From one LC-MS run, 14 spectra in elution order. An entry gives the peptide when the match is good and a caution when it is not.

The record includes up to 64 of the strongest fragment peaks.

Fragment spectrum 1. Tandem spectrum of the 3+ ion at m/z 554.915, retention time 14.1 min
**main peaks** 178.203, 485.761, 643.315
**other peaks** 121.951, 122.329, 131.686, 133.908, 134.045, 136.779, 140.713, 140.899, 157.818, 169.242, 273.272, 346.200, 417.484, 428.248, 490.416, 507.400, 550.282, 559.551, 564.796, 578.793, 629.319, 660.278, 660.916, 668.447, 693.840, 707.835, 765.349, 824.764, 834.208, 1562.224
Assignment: (tmt)-KREPDDEGEEDD (0.80); K(tmt)REPDDEGEEDD (0.20)
Positional isomers that this scan does not fully resolve.
From protein: Acidic leucine-rich nuclear phosphoprotein 32 family member A (Anp32a, O35381) | Position in protein: 236-247 | Neutral mass: 1661.723 Da
Fragment ions (top candidate): 134.05 (y1), 428.25 (b5++), 485.76 (b6++), 550.28 (b7++), 578.79 (b8++), 643.32 (b9++), 707.84 (b10++), 765.35 (b11++)

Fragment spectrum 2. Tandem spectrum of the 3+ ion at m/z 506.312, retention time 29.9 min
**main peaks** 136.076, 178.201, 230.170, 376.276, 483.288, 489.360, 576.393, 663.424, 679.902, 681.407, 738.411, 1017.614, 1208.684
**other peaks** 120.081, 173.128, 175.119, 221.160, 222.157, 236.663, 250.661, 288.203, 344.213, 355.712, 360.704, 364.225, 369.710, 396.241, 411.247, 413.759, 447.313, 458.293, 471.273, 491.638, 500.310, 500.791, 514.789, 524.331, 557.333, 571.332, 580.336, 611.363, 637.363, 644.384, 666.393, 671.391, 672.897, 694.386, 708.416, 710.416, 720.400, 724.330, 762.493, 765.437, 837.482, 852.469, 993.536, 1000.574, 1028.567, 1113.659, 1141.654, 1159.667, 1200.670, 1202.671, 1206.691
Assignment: (tmt)-NRPGTVSSLK(tmt) (0.99)
Bond coverage: 7 of 9 | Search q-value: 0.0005 | From protein: Protein DEK (Dek, Q7TNV0) | Position in protein: 119-128 | Neutral mass: 1515.914 Da | Termini: one end was not made by the enzyme | Residues the ladder does not order: P3-T5
Fragment ions: 376.28 (y1), 489.36 (y2), 576.39 (y3), 663.42 (y4), 762.49 (y5), 1017.61 (y8), 344.21 (b1), 500.31 (b2), 250.66 (b2++), 471.27 (b7++), 1028.57 (b8), 514.79 (b8++), 1141.65 (b9), 571.33 (b9++), 483.29 (b2-NH3), 580.34 (b3-NH3), 637.36 (b4-NH3), 738.41 (b5-NH3), 369.71 (b5-NH3++), 837.48 (b6-NH3), 1000.57 (a8), 1113.66 (a9), 230.17 (intact tag)

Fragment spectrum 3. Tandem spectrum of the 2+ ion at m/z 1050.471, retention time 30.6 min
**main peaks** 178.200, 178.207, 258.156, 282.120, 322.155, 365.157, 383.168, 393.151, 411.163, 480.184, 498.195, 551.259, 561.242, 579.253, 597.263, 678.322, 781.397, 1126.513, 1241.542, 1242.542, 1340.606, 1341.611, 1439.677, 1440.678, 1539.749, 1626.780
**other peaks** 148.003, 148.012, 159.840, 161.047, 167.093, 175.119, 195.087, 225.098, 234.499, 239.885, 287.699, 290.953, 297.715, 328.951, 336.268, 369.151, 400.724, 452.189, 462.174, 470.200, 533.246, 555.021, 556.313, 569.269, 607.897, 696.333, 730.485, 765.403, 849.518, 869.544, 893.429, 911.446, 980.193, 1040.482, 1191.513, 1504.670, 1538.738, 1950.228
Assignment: ESGHSVVVDSEESHLADM(ox)R (0.90)
Bond coverage: 6 of 18 | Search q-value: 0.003 | From protein: Transport and Golgi organization protein 1 homolog (Mia3, Q8BI84) | Position in protein: 781-799 | Neutral mass: 2098.927 Da | Residues the ladder does not order: E1-H4, V8-D17
Fragment ions: 175.12 (y1), 322.16 (y2), 411.16 (b4), 498.20 (b5), 597.26 (b6), 696.33 (b7), 258.16 (y2-CH4SO), 781.40 (y7-CH4SO), 1126.51 (y10-CH4SO), 1241.54 (y11-CH4SO), 1340.61 (y12-CH4SO), 1439.68 (y13-CH4SO), 1538.74 (y14-CH4SO), 393.15 (b4-H2O), 480.18 (b5-H2O), 579.25 (b6-H2O), 678.32 (b7-H2O), 383.17 (a4), 470.20 (a5), 569.27 (a6), 282.12 (internal-SGH), 369.15 (internal-SGHS), 1341.61 (y12-CH4SO isotope), 1440.68 (y13-CH4SO isotope)

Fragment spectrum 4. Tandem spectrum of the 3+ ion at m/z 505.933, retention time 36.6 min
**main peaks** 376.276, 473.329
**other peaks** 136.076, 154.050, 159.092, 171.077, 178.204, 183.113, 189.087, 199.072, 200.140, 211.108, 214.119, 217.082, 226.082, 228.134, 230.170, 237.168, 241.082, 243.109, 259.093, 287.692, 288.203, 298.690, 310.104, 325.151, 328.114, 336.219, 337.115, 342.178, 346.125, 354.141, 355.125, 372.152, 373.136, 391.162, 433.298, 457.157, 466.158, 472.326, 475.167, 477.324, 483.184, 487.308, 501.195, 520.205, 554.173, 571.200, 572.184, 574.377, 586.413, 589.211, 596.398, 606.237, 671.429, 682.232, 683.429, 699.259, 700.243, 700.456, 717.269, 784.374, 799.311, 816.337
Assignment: SEEENQVNLPK(tmt) (0.99)
Bond coverage: 9 of 10 | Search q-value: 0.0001 | From protein: GTP cyclohydrolase 1 (Gch1, Q05915) | Position in protein: 51-61 | Neutral mass: 1514.777 Da | Residues the ladder does not order: S1-E2
Fragment ions: 376.28 (y1), 473.33 (y2), 237.17 (y2++), 586.41 (y3), 700.46 (y4), 217.08 (b2), 346.13 (b3), 475.17 (b4), 589.21 (b5), 717.27 (b6), 816.34 (b7), 683.43 (y4-NH3), 199.07 (b2-H2O), 328.11 (b3-H2O), 457.16 (b4-H2O), 571.20 (b5-H2O), 572.18 (b5-NH3), 699.26 (b6-H2O), 700.24 (b6-NH3), 799.31 (b7-NH3), 189.09 (a2), 200.14 (internal-QV-CO), 214.12 (internal-VN), 228.13 (internal-QV), 241.08 (internal-EE-H2O), 243.11 (internal-NQ), 259.09 (internal-EE), 342.18 (internal-NQV), 354.14 (internal-ENQ-H2O), 355.13 (internal-EEN-H2O), 372.15 (internal-ENQ), 373.14 (internal-EEN), 501.20 (internal-EENQ), 230.17 (intact tag)

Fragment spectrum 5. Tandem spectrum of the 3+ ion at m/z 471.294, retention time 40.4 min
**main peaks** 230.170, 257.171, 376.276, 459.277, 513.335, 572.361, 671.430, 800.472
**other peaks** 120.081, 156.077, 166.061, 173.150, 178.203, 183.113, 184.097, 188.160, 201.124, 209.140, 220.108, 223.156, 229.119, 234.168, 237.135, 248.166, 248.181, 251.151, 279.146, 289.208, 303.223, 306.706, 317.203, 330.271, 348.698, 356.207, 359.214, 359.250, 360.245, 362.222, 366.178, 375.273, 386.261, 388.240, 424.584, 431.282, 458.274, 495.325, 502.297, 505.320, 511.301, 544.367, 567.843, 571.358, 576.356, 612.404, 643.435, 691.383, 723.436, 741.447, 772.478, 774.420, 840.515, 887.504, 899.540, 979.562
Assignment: (tmt)-SAALVEVHK(tmt) (0.99)
Bond coverage: 8 of 8 | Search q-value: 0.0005 | From protein: Heat shock 70 kDa protein 4 (Hspa4, Q61316) | Position in protein: 494-502 | Neutral mass: 1410.860 Da | Termini: one end was not made by the enzyme | Residues the ladder does not order: none
Fragment ions: 376.28 (y1), 513.34 (y2), 257.17 (y2++), 612.40 (y3), 306.71 (y3++), 741.45 (y4), 840.52 (y5), 317.20 (b1), 388.24 (b2), 459.28 (b3), 572.36 (b4), 671.43 (b5), 800.47 (b6), 899.54 (b7), 359.25 (y1-NH3), 495.33 (y2-H2O), 723.44 (y4-H2O), 362.22 (y4-H2O++), 289.21 (a1), 360.25 (a2), 431.28 (a3), 544.37 (a4), 643.44 (a5), 772.48 (a6), 201.12 (internal-VE-CO), 209.14 (internal-VH-CO), 229.12 (internal-VE), 237.14 (internal-VH), 366.18 (internal-EVH), 230.17 (intact tag)

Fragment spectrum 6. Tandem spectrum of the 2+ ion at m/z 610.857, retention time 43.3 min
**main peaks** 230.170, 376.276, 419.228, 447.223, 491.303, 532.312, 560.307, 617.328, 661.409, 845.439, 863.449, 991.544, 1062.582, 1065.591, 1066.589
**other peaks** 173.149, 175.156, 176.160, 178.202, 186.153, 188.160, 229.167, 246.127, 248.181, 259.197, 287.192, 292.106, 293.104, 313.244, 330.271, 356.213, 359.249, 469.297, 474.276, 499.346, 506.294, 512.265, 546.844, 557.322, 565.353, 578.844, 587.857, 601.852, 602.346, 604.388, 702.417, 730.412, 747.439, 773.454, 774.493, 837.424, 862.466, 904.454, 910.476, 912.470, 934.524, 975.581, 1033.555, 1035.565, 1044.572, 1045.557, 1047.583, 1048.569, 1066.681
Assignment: (tmt)-GC(cam)IGIDK(tmt) (0.99)
Bond coverage: 6 of 6 | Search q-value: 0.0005 | Neutral mass: 1219.699 Da | Termini: one end was not made by the enzyme | Residues the ladder does not order: none
Fragment ions: 376.28 (y1), 491.30 (y2), 604.39 (y3), 661.41 (y4), 774.49 (y5), 934.52 (y6), 287.19 (b1), 447.22 (b2), 560.31 (b3), 617.33 (b4), 730.41 (b5), 845.44 (b6), 359.25 (y1-NH3), 474.28 (y2-NH3), 259.20 (a1), 419.23 (a2), 532.31 (a3), 702.42 (a5), 601.85 (parent-H2O++), 602.35 (parent-NH3++), 230.17 (intact tag)

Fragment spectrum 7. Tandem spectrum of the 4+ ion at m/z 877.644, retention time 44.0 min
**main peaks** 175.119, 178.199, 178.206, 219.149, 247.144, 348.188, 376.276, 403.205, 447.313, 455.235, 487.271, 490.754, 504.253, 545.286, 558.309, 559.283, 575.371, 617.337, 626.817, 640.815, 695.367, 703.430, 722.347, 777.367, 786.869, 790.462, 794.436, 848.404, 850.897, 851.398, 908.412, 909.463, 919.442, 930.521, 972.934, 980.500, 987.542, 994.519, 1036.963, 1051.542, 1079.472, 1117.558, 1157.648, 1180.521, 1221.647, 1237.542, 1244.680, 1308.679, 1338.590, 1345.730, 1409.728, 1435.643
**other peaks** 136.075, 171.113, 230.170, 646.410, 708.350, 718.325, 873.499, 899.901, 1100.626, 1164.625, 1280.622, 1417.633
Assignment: (tmt)-AADAHVDAHYYEQN(deam)EQPTGTC(cam)AAC(cam)ITGGNR (0.95)
Bond coverage: 25 of 29 | From protein: Adenosine kinase (Adk, P55264) | Position in protein: 119-148 | Neutral mass: 3506.547 Da | Residues the ladder does not order: A1-D3, G27-N29
Fragment ions: 175.12 (y1), 403.21 (y4), 504.25 (y5), 617.34 (y6), 777.37 (y7), 848.40 (y8), 919.44 (y9), 1079.47 (y10), 1180.52 (y11), 1237.54 (y12), 1338.59 (y13), 1435.64 (y14), 718.33 (y14++), 487.27 (b3), 558.31 (b4), 695.37 (b5), 348.19 (b5++), 794.44 (b6), 909.46 (b7), 455.24 (b7++), 980.50 (b8), 490.75 (b8++), 1117.56 (b9), 559.28 (b9++), 1280.62 (b10), 640.82 (b10++), 722.35 (b11++), 786.87 (b12++), 850.90 (b13++), 908.41 (b14++), 972.93 (b15++), 1036.96 (b16++), 1417.63 (y14-H2O), 899.90 (b14-NH3++), 136.08 (Imm-Y), 230.17 (intact tag), 851.40 (b13++ isotope)

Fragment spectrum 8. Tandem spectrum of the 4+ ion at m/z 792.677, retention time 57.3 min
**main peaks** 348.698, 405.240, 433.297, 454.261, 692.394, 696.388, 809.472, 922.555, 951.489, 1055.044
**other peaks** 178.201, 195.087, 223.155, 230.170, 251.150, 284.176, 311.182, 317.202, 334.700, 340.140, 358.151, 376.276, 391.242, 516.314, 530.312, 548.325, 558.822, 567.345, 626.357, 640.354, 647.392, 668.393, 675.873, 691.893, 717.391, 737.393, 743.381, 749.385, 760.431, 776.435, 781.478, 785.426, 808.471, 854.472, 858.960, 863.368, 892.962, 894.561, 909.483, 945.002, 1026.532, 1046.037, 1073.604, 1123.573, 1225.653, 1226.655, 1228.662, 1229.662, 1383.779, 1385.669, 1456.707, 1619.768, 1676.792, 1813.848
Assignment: (tmt)-SHIEIIHGYATFADGPRPTVEVN(deam)GK(tmt) (0.99)
Bond coverage: 19 of 24 | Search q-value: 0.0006 | From protein: Glutathione reductase, mitochondrial (Gsr, P47791) | Position in protein: 143-167 | Neutral mass: 3166.679 Da | Residues the ladder does not order: A13-D14, G15-R17, P18-V20
Fragment ions: 376.28 (y1), 433.30 (y2), 548.33 (y3), 647.39 (y4), 776.44 (y5), 1073.60 (y8), 1383.78 (y11), 692.39 (y11++), 785.43 (y13++), 858.96 (y14++), 909.48 (y15++), 945.00 (y16++), 1026.53 (y17++), 1055.04 (y18++), 1123.57 (y19++), 749.39 (y19+++), 317.20 (b1), 454.26 (b2), 567.35 (b3), 284.18 (b3++), 696.39 (b4), 348.70 (b4++), 809.47 (b5), 405.24 (b5++), 922.56 (b6), 530.31 (b7++), 558.82 (b8++), 640.35 (b9++), 675.87 (b10++), 892.96 (b14++), 1046.04 (y18-H2O++), 717.39 (b11-H2O++), 668.39 (a4), 781.48 (a5), 894.56 (a6), 195.09 (internal-HG), 223.16 (internal-HI-CO), 251.15 (internal-HI), 311.18 (internal-GPR), 358.15 (internal-HGY), 230.17 (intact tag)

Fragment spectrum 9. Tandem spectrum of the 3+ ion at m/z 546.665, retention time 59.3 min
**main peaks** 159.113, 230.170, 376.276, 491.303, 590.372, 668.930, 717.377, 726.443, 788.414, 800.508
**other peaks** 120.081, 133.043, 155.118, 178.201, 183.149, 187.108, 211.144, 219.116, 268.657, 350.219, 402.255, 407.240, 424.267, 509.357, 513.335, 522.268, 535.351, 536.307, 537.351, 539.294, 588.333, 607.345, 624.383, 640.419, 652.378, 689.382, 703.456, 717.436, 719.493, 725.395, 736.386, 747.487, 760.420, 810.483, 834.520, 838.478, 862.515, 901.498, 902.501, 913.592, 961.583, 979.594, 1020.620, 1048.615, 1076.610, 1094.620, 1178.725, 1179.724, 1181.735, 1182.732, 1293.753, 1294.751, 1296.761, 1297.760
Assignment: SVDGPIRLPIVDK(tmt) (0.99)
Bond coverage: 10 of 12 | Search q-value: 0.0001 | From protein: Eukaryotic peptide chain release factor GTP-binding subunit ERF3A (Gspt1, Q8R050) | Position in protein: 434-446 | Neutral mass: 1636.973 Da | Residues the ladder does not order: S1-V2, P5-I6
Fragment ions: 376.28 (y1), 491.30 (y2), 590.37 (y3), 703.46 (y4), 800.51 (y5), 913.59 (y6), 535.35 (y7++), 640.42 (y9++), 668.93 (y10++), 726.44 (y11++), 187.11 (b2), 725.40 (b7), 838.48 (b8), 1048.62 (b10), 717.44 (y11-H2O++), 159.11 (a2), 810.48 (a8), 1020.62 (a10), 183.15 (internal-PI-CO), 211.14 (internal-PI), 424.27 (internal-GPIR), 230.17 (intact tag)

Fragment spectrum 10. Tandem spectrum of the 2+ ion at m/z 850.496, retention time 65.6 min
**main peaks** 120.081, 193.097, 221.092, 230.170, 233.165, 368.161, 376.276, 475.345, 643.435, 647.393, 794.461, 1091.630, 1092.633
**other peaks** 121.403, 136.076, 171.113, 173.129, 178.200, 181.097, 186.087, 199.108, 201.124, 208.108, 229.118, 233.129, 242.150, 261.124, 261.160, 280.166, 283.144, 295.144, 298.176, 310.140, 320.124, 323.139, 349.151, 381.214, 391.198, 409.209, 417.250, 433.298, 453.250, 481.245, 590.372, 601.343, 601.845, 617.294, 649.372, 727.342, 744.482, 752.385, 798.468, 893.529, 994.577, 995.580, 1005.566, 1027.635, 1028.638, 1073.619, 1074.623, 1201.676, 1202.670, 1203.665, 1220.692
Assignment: DLAPYLPSVTPGLK(tmt) (0.45); none of these (0.55)
Neutral mass: 1698.977 Da
Fragment ions: 376.28 (y1), 643.44 (y4), 744.48 (y5), 1027.64 (y8), 229.12 (b2), 201.12 (a2), 136.08 (Imm-Y), 230.17 (intact tag)

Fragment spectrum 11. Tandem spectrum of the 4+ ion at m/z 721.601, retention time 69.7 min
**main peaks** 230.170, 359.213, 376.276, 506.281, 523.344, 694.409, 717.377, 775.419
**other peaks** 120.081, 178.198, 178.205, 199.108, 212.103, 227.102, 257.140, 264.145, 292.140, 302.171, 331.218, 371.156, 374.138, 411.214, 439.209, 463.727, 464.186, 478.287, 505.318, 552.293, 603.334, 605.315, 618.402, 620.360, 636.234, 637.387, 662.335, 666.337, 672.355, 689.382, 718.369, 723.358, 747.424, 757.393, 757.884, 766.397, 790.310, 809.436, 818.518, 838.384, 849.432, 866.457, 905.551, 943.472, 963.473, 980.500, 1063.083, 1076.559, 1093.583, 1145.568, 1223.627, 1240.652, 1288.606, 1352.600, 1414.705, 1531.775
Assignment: (tmt)-EFPNPEM(ox)FDPGHFLNGN(deam)GNFK(tmt) (0.98)
Bond coverage: 15 of 20 | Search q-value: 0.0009 | From protein: Cytochrome P450 2C29 (Cyp2c29, Q64458) | Position in protein: 400-420 | Neutral mass: 2882.375 Da | Residues the ladder does not order: P5-E6, M7-D9, P10-H12
Fragment ions: 376.28 (y1), 523.34 (y2), 637.39 (y3), 694.41 (y4), 809.44 (y5), 866.46 (y6), 980.50 (y7), 1093.58 (y8), 1240.65 (y9), 1531.78 (y12), 766.40 (y12++), 359.21 (b1), 506.28 (b2), 603.33 (b3), 717.38 (b4), 943.47 (b6), 1352.60 (b9), 620.36 (y3-NH3), 849.43 (y6-NH3), 963.47 (y7-NH3), 1076.56 (y8-NH3), 1223.63 (y9-NH3), 757.88 (y12-NH3++), 1288.61 (b9-CH4SO), 331.22 (a1), 478.29 (a2), 689.38 (a4), 199.11 (internal-PE-CO), 212.10 (internal-PN), 227.10 (internal-PE), 292.14 (internal-PGH), 374.14 (internal-PEM(ox)), 439.21 (internal-PGHF), 552.29 (internal-PGHFL), 636.23 (internal-PEM(ox)FD), 666.34 (internal-PGHFLN), 120.08 (Imm-F), 230.17 (intact tag)

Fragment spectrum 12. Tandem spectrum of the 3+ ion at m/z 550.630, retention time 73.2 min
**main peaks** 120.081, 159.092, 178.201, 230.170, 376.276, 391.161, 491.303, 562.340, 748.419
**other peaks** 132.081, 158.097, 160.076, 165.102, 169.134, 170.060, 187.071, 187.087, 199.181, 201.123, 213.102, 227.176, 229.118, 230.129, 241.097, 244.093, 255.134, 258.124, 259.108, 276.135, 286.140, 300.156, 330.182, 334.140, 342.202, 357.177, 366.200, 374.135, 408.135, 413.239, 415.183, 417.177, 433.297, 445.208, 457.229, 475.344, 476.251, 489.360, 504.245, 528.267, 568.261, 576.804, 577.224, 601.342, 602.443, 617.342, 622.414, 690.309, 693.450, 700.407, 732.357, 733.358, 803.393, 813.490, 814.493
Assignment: FQDLLDAVWADK(tmt) (0.99)
Bond coverage: 9 of 11 | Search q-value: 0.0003 | From protein: Thrombospondin-1 (Thbs1, P35441) | Position in protein: 75-86 | Neutral mass: 1648.868 Da | Residues the ladder does not order: F1-Q2, L5-D6
Fragment ions: 376.28 (y1), 491.30 (y2), 562.34 (y3), 748.42 (y4), 276.14 (b2), 391.16 (b3), 504.25 (b4), 732.36 (b6), 803.39 (b7), 366.20 (y4-NH3++), 258.12 (b2-H2O), 259.11 (b2-NH3), 374.14 (b3-NH3), 476.25 (a4), 187.07 (internal-DA), 199.18 (internal-LL-CO), 201.12 (internal-DL-CO), 227.18 (internal-LL), 229.12 (internal-DL), 244.09 (internal-QD), 286.14 (internal-DAV), 300.16 (internal-LDA), 342.20 (internal-DLL), 357.18 (internal-QDL), 413.24 (internal-LLDA), 457.23 (internal-DLLD), 120.08 (Imm-F), 159.09 (Imm-W), 230.17 (intact tag)

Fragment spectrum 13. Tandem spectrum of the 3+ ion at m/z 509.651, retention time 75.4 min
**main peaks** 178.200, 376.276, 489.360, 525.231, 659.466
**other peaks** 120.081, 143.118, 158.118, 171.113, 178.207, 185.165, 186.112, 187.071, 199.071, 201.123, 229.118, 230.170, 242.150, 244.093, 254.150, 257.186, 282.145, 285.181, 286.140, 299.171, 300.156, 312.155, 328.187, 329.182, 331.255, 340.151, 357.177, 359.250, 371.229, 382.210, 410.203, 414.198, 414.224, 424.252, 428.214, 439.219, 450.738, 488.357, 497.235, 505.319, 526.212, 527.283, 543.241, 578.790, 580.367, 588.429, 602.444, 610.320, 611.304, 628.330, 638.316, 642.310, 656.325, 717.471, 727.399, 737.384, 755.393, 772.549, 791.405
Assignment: EGLQDIVIGIIK(tmt) (0.99)
Bond coverage: 10 of 11 | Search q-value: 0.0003 | From protein: Guanylate cyclase soluble subunit beta-1 (Gucy1b1, O54865) | Position in protein: 140-151 | Neutral mass: 1525.931 Da | Residues the ladder does not order: E1-G2
Fragment ions: 376.28 (y1), 489.36 (y2), 602.44 (y3), 659.47 (y4), 772.55 (y5), 187.07 (b2), 300.16 (b3), 428.21 (b4), 543.24 (b5), 656.33 (b6), 755.39 (b7), 359.25 (y1-NH3), 282.15 (b3-H2O), 410.20 (b4-H2O), 525.23 (b5-H2O), 526.21 (b5-NH3), 638.32 (b6-H2O), 737.38 (b7-H2O), 628.33 (a6), 727.40 (a7), 143.12 (internal-GL-CO), 171.11 (internal-GL), 201.12 (internal-DI-CO), 229.12 (internal-DI), 242.15 (internal-LQ), 244.09 (internal-QD), 299.17 (internal-GLQ), 328.19 (internal-DIV), 357.18 (internal-LQD), 414.20 (internal-GLQD), 230.17 (intact tag)

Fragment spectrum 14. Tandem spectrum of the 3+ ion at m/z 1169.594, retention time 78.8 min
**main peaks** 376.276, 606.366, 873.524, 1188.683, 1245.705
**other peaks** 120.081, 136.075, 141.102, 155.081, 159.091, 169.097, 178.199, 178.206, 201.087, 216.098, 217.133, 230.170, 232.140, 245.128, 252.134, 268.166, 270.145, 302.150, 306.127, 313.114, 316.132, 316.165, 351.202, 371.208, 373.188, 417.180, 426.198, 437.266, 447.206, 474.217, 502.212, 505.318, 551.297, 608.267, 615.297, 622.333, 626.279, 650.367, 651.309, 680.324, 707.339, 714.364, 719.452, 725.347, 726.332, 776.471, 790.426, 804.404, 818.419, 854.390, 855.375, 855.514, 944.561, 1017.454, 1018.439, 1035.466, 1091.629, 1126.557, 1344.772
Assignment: EALDNTVEYVAQNTPAM(ox)WLVGPFAPGITEK(tmt) (0.80); EALDNTVEYVAQNTPAMW(ox)LVGPFAPGITEK(tmt) (0.05); none of these (0.15)
Positional isomers that this scan does not fully resolve.
From protein: Perilipin-3 (Plin3, Q9DBG5) | Position in protein: 403-432 | Neutral mass: 3505.760 Da
Fragment ions (top candidate): 376.28 (y1), 505.32 (y2), 606.37 (y3), 719.45 (y4), 776.47 (y5), 873.52 (y6), 437.27 (y6++), 944.56 (y7), 1091.63 (y8), 1188.68 (y9), 1245.71 (y10), 1344.77 (y11), 201.09 (b2), 1035.47 (b9), 855.51 (y6-H2O), 626.28 (b6-H2O), 725.35 (b7-H2O), 726.33 (b7-NH3), 854.39 (b8-H2O), 855.38 (b8-NH3), 1017.45 (b9-H2O), 1018.44 (b9-NH3), 141.10 (internal-PA-CO), 155.08 (internal-GP), 169.10 (internal-PA), 216.10 (internal-NT), 217.13 (internal-PF-CO), 245.13 (internal-PF), 252.13 (internal-TPA-H2O), 268.17 (internal-PGI), 270.15 (internal-TPA), 302.15 (internal-GPF), 316.13 (internal-PAM(ox)), 316.17 (internal-PFA), 373.19 (internal-GPFA), 417.18 (internal-TPAM(ox)), 447.21 (internal-M(ox)WL), 502.21 (internal-PAM(ox)W), 615.30 (internal-PAM(ox)WL), 714.36 (internal-PAM(ox)WLV), 120.08 (Imm-F), 136.08 (Imm-Y), 159.09 (Imm-W), 230.17 (intact tag)

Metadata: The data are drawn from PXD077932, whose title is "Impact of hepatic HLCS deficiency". The sample was taken from Mus musculus. Sample conditions: run type: fraction series; material: liver; genotype: Hlcs floxed; time: 24 h fasted; tmt mix: eGFP-injected control and iCre-injected Hlcs liver knockout; fraction: 5. Digestion was done with trypsin. How were the spectra acquired? On Orbitrap Fusion Lumos, using HCD.